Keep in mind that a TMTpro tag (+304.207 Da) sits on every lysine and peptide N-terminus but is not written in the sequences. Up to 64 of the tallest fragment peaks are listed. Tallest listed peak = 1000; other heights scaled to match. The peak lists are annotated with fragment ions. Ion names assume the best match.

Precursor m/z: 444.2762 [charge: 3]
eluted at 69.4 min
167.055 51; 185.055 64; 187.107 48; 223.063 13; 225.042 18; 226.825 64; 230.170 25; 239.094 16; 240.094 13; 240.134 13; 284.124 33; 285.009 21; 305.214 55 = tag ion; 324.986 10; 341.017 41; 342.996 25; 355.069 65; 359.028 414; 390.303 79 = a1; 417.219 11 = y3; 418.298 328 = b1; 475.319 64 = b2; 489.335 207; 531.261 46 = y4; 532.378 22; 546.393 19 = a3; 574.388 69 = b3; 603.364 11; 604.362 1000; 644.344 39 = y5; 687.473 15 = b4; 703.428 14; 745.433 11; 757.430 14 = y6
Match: LGVLLNNQR
Reliability: 99%
Calculated mass: 1329.8053 Da
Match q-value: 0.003
Observed mass: 1329.807 Da

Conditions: The protease used was trypsin. MS used: Orbitrap Fusion Lumos.